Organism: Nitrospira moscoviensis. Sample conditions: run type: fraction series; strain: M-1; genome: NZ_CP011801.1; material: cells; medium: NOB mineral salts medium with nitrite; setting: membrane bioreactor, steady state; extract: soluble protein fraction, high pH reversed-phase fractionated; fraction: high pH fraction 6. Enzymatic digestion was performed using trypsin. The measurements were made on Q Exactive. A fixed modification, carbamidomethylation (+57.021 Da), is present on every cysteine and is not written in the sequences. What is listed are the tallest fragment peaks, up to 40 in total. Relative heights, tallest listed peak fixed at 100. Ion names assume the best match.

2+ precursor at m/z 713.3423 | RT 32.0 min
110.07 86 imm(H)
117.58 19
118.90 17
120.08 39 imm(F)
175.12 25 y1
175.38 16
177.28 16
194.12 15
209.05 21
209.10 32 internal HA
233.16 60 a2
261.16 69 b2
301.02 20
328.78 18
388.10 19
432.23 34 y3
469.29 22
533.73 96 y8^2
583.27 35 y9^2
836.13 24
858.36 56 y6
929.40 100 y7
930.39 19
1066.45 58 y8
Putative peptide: IFVHACHEAWR [99%]
Modified residues: only the fixed ones | Molecular formula: C65H92N20O15S | Error: -5.0 ppm | Share of listed intensity explained: 75% | Precursor neutral mass: 1424.670 Da | Order not shown by the fragments: I1-F2, C6-E8, A9-W10